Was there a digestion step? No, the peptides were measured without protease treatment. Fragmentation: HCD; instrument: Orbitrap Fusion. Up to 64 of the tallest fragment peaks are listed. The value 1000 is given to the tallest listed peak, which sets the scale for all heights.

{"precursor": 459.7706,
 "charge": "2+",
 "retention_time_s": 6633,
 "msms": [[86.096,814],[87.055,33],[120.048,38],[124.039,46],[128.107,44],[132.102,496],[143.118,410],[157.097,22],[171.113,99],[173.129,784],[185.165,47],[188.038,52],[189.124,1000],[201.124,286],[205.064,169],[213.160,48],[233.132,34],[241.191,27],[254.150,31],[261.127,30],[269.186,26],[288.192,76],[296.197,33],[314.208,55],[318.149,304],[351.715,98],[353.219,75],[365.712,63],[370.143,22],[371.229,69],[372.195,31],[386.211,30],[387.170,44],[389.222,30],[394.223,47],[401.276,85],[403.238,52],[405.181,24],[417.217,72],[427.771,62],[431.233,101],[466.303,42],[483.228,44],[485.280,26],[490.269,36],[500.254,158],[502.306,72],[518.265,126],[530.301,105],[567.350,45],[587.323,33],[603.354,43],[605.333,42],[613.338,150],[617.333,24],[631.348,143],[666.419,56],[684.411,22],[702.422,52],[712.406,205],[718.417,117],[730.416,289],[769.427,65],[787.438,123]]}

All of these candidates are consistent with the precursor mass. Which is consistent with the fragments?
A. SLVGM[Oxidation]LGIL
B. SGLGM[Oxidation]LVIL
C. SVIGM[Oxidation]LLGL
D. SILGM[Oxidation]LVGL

The answer is SILGM[Oxidation]LVGL, option D. Matching b and y ions: 5 for A, 2 for B, 5 for C and 13 for D.

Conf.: confident, 99%
Matched peaks: 132.102 -> y1+, 189.124 -> y2+, 288.192 -> y3+, 401.276 -> y4+, 605.333 -> y6+, 718.417 -> y7+, 201.124 -> b2+, 314.208 -> b3+, 371.229 -> b4+, 518.265 -> b5+, 631.348 -> b6+, 730.416 -> b7+, 787.438 -> b8+, 171.113 -> y2-H2O+, 296.197 -> b3-H2O+, 353.219 -> b4-H2O+, 500.254 -> b5-H2O+, 567.350 -> b6-CH4SO+, 613.338 -> b6-H2O+, 666.419 -> b7-CH4SO+, 712.406 -> b7-H2O+, 769.427 -> b8-H2O+, 173.129 -> a2+, 490.269 -> a5+, 603.354 -> a6+, 702.422 -> a7+, 427.771 -> parent-CH4SO++, 157.097 -> int VG, 185.165 -> int LV-CO, 205.064 -> int GM[Oxidation], 213.160 -> int LV, 233.132 -> int M[Oxidation]L-CO, 261.127 -> int M[Oxidation]L, 318.149 -> int LGM[Oxidation], 417.217 -> int GM[Oxidation]LV, 431.233 -> int ILGM[Oxidation], 86.096 -> L/I immonium